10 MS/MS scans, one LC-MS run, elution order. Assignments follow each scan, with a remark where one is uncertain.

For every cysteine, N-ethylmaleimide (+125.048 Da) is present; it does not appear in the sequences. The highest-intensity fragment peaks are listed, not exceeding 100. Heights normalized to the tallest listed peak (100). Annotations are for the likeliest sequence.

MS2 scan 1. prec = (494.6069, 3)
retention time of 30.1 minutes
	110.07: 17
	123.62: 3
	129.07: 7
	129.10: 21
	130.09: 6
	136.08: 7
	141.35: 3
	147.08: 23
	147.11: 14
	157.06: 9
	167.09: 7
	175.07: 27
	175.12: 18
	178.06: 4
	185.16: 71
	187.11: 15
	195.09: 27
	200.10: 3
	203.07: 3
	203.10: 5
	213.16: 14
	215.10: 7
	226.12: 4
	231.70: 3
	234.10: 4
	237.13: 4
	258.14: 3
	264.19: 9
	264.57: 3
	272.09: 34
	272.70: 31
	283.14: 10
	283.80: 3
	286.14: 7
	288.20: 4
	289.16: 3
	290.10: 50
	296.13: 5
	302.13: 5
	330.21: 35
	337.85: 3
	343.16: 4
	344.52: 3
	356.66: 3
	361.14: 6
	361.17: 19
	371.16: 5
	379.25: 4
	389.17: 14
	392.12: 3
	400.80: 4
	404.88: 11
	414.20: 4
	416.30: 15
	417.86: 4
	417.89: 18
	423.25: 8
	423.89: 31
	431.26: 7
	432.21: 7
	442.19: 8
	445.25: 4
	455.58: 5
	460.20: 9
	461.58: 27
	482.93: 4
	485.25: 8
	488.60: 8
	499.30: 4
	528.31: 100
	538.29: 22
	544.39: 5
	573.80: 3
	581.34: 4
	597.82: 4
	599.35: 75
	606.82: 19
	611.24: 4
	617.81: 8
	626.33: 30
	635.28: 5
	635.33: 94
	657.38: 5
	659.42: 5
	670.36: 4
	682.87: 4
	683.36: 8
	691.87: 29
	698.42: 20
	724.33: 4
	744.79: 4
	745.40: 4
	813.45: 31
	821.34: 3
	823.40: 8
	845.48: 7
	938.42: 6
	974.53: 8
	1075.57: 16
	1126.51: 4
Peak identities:
175.12 → y1 +R
288.20 → y2 +L
416.30 → y3 +K
544.39 → y4 +K
272.70 → y4++
659.42 → y5 +D
330.21 → y5++
845.48 → y7 +AD
423.25 → y7++
974.53 → y8 +E
1075.57 → y9 +T
538.29 → y9++
606.82 → y10++ +H
404.88 → y10+++
635.33 → y11++ +G
423.89 → y11+++
691.87 → y12++ +L
461.58 → y12+++
213.16 → b2 +VL
823.40 → b8
938.42 → b9 +D
597.82 → b11++ +KK
264.19 → y4-NH3++
626.33 → y11-H2O++
682.87 → y12-H2O++
683.36 → y12-NH3++
185.16 → a2
488.60 → prec-H2O+++
296.13 → int(GHT)
302.13 → int(TEA)
110.07 → imm(H)
Rank 1: VLGHTEADDKKLR
How sure: 0.99
Species: Drosophila melanogaster
Residues the ladder does not order: A7-D8

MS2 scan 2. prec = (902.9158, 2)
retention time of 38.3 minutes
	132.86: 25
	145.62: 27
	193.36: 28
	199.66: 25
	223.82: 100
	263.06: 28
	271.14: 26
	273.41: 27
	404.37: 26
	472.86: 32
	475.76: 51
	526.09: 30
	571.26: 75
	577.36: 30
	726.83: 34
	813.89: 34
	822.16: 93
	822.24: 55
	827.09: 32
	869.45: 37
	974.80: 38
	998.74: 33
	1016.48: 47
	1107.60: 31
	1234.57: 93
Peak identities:
1234.57 → y12
571.26 → b5
Rank 1: YGHNVPSPSSQSSSSQR
How sure: 0.60

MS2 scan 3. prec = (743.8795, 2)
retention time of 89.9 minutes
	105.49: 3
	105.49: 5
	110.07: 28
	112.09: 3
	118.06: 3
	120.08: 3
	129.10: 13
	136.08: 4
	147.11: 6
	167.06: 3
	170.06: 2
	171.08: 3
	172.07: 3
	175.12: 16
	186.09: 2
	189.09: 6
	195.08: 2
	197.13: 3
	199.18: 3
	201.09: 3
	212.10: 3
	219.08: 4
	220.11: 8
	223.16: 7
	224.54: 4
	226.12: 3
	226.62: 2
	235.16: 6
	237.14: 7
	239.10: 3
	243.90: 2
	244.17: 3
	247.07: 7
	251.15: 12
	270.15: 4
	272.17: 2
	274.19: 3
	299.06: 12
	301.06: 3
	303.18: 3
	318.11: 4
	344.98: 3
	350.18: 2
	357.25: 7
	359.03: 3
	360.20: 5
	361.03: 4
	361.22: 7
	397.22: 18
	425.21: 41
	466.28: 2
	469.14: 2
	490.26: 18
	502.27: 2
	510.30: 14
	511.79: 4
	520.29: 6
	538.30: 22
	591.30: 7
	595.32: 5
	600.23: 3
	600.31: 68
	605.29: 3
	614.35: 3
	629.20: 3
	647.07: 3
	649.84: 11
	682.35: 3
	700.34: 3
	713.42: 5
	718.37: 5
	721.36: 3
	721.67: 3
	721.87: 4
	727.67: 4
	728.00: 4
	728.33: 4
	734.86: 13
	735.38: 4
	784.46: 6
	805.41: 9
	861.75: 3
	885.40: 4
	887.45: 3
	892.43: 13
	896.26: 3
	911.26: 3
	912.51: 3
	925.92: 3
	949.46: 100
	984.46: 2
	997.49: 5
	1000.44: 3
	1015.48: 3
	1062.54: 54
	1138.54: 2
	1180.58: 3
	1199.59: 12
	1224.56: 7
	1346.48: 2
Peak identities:
175.12 → y1 +R
274.19 → y2 +V
361.22 → y3 +S
490.26 → y4 +E
605.29 → y5 +D
718.37 → y6 +L
805.41 → y7 +S
892.43 → y8 +S
949.46 → y9 +G
1062.54 → y10 +L
1199.59 → y11 +H
600.31 → y11++
649.84 → y12++ +V
189.09 → b2 +TS
425.21 → b4 +VH
538.30 → b5 +L
595.32 → b6 +G
682.35 → b7 +S
997.49 → b10 +SLD
591.30 → y11-H2O++
171.08 → b2-H2O
270.15 → b3-H2O
520.29 → b5-H2O
397.22 → a4
510.30 → a5
223.16 → int(HL-CO)
237.14 → int(VH)
251.15 → int(HL)
110.07 → imm(H)
112.09 → imm(R-NH3)
Rank 1: TSVHLGSSLDESVR
How sure: 0.99
Species: Drosophila melanogaster
Residues the ladder does not order: T1-S2

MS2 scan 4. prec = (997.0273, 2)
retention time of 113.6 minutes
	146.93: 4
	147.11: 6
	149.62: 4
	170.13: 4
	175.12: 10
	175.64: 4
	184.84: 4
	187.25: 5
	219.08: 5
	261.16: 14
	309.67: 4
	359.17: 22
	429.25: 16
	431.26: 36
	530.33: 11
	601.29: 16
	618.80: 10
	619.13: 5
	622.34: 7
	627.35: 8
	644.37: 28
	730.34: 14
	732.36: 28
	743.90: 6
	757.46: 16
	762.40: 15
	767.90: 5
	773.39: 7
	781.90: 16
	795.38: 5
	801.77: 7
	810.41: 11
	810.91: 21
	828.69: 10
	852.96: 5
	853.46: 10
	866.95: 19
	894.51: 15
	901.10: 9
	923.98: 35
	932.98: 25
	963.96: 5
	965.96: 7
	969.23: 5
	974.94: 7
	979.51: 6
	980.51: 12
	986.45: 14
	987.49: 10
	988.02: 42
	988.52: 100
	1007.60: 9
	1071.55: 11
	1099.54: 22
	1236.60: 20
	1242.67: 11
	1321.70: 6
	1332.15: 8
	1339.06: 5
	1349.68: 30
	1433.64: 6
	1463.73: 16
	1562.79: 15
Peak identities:
147.11 → y1 +K
261.16 → y2 +N
431.26 → y4 +GL
530.33 → y5 +V
644.37 → y6 +N
757.46 → y7 +L
894.51 → y8 +H
1007.60 → y9 +L
359.17 → b3 +RSD
601.29 → b5 +LE
730.34 → b6 +E
986.45 → b8 +QQ
1099.54 → b9 +L
1236.60 → b10 +H
618.80 → b10++
1349.68 → b11 +L
1463.73 → b12 +N
732.36 → b12++
1562.79 → b13 +V
781.90 → b13++
810.41 → b14++ +G
866.95 → b15++ +L
923.98 → b16++ +N
627.35 → y6-NH3
773.39 → b13-NH3++
1071.55 → a9
988.02 → prec-H2O++
988.52 → prec-NH3++
Rank 1: RSDLEEQQLHLNVGLNK
How sure: 0.99
Species: Drosophila melanogaster
Residues the ladder does not order: R1-D3, L4-E5

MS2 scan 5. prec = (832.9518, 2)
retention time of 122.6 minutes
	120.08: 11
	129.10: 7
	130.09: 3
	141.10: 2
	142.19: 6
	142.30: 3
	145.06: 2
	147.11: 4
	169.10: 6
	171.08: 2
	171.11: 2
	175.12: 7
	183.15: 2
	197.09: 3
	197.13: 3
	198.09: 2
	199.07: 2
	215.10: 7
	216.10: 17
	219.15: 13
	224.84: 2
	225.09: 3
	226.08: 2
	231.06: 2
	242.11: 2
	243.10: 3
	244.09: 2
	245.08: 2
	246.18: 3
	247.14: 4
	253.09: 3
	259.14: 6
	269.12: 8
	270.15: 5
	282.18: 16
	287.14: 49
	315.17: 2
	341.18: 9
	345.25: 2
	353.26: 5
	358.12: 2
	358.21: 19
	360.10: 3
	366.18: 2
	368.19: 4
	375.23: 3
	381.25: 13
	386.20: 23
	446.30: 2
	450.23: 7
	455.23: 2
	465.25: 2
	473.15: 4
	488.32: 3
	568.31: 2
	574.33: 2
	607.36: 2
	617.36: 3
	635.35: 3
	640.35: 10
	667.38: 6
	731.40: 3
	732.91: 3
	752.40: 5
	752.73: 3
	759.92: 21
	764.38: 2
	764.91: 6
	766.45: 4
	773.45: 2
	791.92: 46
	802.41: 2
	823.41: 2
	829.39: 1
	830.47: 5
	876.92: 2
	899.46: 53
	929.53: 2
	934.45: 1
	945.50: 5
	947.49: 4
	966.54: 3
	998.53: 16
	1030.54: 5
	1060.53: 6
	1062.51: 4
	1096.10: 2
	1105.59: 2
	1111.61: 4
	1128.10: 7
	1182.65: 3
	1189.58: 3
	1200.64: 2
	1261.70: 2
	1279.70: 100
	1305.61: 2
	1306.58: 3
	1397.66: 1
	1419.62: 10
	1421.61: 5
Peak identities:
175.12 → y1 +R
802.41 → y7
899.46 → y8 +P
450.23 → y8++
998.53 → y9 +V
1111.61 → y10 +I
1182.65 → y11 +A
1279.70 → y12 +P
640.35 → y12++
145.06 → b2 +SG
216.10 → b3 +A
287.14 → b4 +A
386.20 → b5 +V
667.38 → b8 +PAI
766.45 → b9 +V
1261.70 → y12-H2O
198.09 → b3-H2O
269.12 → b4-H2O
368.19 → b5-H2O
465.25 → b6-H2O
259.14 → a4
358.21 → a5
141.10 → int(PA-CO)
169.10 → int(PA)
171.11 → int(AV)
197.13 → int(VP)
282.18 → int(PAI)
381.25 → int(VPAI)
Rank 1: SGAAVPAIVPPQTVSDR
How sure: 0.99
Species: Drosophila melanogaster
Residues the ladder does not order: S1-G2, P11-D16
Looks chimeric with: FVDDEDDGGVELTVR (2+), giving b2 247.14, y3 375.23, y4 488.32, y5 617.36, y7 773.45, y8 830.47, y9 945.50, y10 1060.53, y11 1189.58, y13 1419.62

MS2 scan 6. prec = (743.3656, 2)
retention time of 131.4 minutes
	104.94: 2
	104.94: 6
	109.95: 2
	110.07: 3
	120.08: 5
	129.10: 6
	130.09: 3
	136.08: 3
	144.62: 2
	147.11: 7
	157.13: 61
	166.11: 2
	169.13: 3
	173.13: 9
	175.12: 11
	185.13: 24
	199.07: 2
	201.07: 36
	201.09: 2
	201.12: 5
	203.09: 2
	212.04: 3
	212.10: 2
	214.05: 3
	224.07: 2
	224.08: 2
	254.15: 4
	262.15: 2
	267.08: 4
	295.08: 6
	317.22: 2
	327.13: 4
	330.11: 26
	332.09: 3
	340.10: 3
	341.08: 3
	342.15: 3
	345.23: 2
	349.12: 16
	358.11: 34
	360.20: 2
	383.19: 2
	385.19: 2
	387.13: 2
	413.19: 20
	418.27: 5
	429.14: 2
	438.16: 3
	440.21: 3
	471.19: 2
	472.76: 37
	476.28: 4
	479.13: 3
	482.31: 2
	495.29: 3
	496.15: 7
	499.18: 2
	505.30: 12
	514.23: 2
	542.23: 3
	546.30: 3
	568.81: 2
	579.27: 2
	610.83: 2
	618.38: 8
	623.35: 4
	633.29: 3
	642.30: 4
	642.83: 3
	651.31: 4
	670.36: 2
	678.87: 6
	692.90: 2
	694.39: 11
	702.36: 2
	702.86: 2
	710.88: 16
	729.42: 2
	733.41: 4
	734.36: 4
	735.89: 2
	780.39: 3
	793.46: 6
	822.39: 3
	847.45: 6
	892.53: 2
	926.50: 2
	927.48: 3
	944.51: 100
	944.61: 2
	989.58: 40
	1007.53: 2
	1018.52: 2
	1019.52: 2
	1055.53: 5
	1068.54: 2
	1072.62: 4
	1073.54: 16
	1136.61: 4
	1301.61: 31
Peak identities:
147.11 → y1 +K
317.22 → y3 +GL
418.27 → y4 +T
505.30 → y5 +S
618.38 → y6 +L
733.41 → y7 +D
847.45 → y8 +N
944.51 → y9 +P
472.76 → y9++
1073.54 → y10 +E
1301.61 → y11 +C
651.31 → y11++
185.13 → b2 +AI
413.19 → b3 +C
542.23 → b4 +E
129.10 → y1-H2O
130.09 → y1-NH3
926.50 → y9-H2O
927.48 → y9-NH3
1055.53 → y10-H2O
642.30 → y11-H2O++
157.13 → a2
385.19 → a3
514.23 → a4
734.36 → prec-H2O++
173.13 → int(LS-CO)
201.12 → int(LS)
212.10 → int(PN)
327.13 → int(PND)
330.11 → int(CE-CO)
340.10 → int(CE-H2O)
342.15 → int(IC)
358.11 → int(CE)
440.21 → int(PNDL)
471.19 → int(ICE)
Rank 1: AICEPNDLSTGLK
How sure: 0.99
Species: Drosophila melanogaster
Residues the ladder does not order: A1-I2, G11-L12

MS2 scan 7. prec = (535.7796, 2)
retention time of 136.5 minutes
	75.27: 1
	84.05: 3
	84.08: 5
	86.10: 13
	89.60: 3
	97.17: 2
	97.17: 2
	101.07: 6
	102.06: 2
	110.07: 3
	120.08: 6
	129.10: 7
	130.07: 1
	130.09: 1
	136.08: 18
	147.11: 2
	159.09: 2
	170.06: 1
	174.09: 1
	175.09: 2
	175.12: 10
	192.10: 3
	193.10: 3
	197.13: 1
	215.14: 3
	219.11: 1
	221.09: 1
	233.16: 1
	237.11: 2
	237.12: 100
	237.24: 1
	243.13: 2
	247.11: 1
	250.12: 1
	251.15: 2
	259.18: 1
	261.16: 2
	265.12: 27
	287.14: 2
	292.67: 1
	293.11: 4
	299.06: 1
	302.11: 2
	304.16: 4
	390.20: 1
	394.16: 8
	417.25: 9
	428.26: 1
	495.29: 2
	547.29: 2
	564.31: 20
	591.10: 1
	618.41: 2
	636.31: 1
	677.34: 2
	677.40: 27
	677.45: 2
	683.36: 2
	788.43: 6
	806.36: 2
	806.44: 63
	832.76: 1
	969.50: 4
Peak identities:
175.12 → y1 +R
304.16 → y2 +E
417.25 → y3 +L
564.31 → y4 +F
677.40 → y5 +L
806.44 → y6 +E
969.50 → y7 +Y
265.12 → b2 +TY
394.16 → b3 +E
287.14 → y2-NH3
547.29 → y4-NH3
788.43 → y6-H2O
247.11 → b2-H2O
636.31 → b5-H2O
237.12 → a2
215.14 → int(EL-CO)
233.16 → int(LF-CO)
243.13 → int(EL)
261.16 → int(LF)
293.11 → int(YE)
390.20 → int(ELF)
84.05 → imm(E-H2O)
86.10 → imm(L/I)
102.06 → imm(E)
120.08 → imm(F)
136.08 → imm(Y)
Rank 1: TYELFLER
How sure: 0.99
Residues the ladder does not order: none

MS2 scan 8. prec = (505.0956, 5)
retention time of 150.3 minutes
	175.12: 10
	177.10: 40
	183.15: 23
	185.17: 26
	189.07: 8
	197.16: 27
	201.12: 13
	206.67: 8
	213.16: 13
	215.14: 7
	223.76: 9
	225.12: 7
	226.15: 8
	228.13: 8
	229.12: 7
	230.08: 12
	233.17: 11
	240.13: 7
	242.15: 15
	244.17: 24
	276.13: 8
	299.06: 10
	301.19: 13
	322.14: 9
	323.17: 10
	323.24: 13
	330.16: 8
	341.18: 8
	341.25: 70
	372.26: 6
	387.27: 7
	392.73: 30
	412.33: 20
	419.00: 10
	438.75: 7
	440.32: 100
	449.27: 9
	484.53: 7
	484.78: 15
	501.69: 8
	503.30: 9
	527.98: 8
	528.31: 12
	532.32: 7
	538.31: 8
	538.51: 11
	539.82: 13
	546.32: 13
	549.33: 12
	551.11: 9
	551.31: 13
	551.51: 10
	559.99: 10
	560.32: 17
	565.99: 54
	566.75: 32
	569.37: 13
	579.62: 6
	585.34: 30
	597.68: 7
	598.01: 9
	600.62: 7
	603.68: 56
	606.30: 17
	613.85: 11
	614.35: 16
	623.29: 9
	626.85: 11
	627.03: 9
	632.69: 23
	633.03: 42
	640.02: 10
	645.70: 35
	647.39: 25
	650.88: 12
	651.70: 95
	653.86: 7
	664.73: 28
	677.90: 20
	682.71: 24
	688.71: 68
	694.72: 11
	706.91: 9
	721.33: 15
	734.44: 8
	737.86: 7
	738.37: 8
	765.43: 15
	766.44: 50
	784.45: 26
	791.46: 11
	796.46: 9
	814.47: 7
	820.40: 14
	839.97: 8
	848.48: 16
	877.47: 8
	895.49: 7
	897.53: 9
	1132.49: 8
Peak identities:
244.17 → y2 +PK
372.26 → y3 +K
647.39 → y5 +FQ
784.45 → y6 +H
392.73 → y6++
897.53 → y7 +I
449.27 → y7++
549.33 → y9++ +SL
613.85 → y10++ +E
677.90 → y11++ +K
734.44 → y12++ +L
791.46 → y13++ +N
527.98 → y13+++
848.48 → y14++ +N
565.99 → y14+++
603.68 → y15+++ +L
632.69 → y16+++ +S
651.70 → y17+++ +G
694.72 → y18+++ +E
765.43 → y20+++ +LV
341.25 → b3 +KVL
440.32 → b4 +V
569.37 → b5 +E
226.15 → y2-H2O
242.15 → y4-NH3++
839.97 → y14-NH3++
323.24 → b3-H2O
412.33 → a4
501.69 → prec-NH3^5
185.17 → int(VL-CO)
201.12 → int(SL)
213.16 → int(VL)
228.13 → int(LN)
229.12 → int(VE)
276.13 → int(FQ)
528.31 → y13+++ iso1
614.35 → y10++ iso1
633.03 → y16+++ iso1
Rank 1: KVLVEGSLNNLKESLIHFQKPK
How sure: 0.99
Species: Drosophila melanogaster
Residues the ladder does not order: K1-V2, S14-L15, F18-Q19, P21-K22

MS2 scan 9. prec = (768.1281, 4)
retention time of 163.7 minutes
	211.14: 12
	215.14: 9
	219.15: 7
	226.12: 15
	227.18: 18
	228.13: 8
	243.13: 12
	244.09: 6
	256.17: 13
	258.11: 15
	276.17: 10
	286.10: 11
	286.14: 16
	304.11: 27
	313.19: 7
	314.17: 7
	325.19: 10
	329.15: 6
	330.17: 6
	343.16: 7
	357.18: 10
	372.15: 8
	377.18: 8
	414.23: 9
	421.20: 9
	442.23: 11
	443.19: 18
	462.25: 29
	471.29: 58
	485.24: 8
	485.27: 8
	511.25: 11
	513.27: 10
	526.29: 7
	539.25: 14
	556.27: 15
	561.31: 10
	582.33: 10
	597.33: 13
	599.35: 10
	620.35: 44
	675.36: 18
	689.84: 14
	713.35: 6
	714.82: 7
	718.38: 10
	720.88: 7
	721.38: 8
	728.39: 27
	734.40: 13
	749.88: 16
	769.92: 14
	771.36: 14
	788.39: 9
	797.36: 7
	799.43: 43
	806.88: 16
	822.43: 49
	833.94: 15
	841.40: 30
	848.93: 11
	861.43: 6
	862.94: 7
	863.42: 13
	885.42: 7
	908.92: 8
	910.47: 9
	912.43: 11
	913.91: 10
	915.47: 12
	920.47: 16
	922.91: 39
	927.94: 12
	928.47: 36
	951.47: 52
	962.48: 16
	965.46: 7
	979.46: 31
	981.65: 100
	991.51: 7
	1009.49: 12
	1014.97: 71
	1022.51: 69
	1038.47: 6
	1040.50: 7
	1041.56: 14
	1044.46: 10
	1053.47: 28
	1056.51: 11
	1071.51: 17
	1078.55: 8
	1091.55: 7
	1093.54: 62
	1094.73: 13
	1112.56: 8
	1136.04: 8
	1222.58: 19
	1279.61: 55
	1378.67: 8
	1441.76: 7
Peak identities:
471.29 → y4
599.35 → y5 +Q
728.39 → y6 +E
799.43 → y7 +A
928.47 → y8 +E
1041.56 → y9 +L
304.11 → b3 +STD
922.91 → b17++
979.46 → b18++ +L
1014.97 → b19++ +A
1071.51 → b20++ +L
1136.04 → b21++ +E
582.33 → y5-NH3
286.10 → b3-H2O
913.91 → b17-H2O++
314.17 → int(ALE)
325.19 → int(PQV)
329.15 → int(AEQ)
330.17 → int(TDL)
Rank 1: STDLPGGVGHWRDDSTYLALEAEQPQVK
How sure: 0.90
Species: Drosophila melanogaster
Residues the ladder does not order: S1-D3, L4-Y17, P25-K28
Looks chimeric with: GVVGEAAEFNVWTR (2+), giving b3 256.17, y2 276.17, b4 313.19, b5 442.23, y3 462.25, b6 513.27, y4 561.31, y5 675.36, b8 713.35, y6 822.43, y7 951.47, y8 1022.51, y9 1093.54, y10 1222.58, y11 1279.61, y12 1378.67

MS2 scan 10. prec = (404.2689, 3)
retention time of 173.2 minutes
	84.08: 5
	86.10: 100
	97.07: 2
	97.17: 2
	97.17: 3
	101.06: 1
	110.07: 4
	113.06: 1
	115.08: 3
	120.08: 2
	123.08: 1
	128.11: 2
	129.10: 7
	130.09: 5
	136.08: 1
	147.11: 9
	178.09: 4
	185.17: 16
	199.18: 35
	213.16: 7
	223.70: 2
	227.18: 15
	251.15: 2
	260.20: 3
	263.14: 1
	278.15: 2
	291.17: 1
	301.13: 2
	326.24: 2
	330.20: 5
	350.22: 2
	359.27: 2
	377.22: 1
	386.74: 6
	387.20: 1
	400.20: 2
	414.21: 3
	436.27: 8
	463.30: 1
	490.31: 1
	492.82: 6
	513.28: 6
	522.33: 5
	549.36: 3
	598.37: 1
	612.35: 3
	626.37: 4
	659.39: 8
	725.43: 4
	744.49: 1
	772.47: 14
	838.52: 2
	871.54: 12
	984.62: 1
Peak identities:
147.11 → y1 +K
260.20 → y2 +L
359.27 → y3 +V
522.33 → y4 +Y
659.39 → y5 +H
330.20 → y5++
772.47 → y6 +L
386.74 → y6++
871.54 → y7 +V
436.27 → y7++
984.62 → y8 +I
492.82 → y8++
549.36 → y9++ +L
227.18 → b2 +IL
129.10 → y1-H2O
130.09 → y1-NH3
199.18 → a2
185.17 → int(IV-CO)
213.16 → int(IV)
251.15 → int(LH)
263.14 → int(YV)
301.13 → int(HY)
326.24 → int(LIV)
350.22 → int(VLH)
400.20 → int(HYV)
414.21 → int(LHY)
463.30 → int(IVLH)
513.28 → int(VLHY)
84.08 → imm(K-NH3)
86.10 → imm(L/I)
110.07 → imm(H)
136.08 → imm(Y)
Rank 1: ILIVLHYVLK
How sure: 0.99
Species: Drosophila melanogaster
Residues the ladder does not order: none

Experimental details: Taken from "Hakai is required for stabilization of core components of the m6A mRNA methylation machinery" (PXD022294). Source species: Drosophila melanogaster. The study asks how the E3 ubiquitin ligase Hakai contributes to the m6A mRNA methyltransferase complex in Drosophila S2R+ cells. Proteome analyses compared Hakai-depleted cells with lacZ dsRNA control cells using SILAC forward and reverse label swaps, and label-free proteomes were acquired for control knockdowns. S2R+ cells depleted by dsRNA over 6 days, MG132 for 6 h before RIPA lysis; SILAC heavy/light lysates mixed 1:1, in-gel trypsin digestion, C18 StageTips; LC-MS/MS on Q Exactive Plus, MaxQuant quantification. Sample details: strain: S2R+; material: cells; genotype: control knockdown (lacZ dsRNA). Digestion enzyme: trypsin. Mass spectrometer Q Exactive Plus, fragmentation HCD.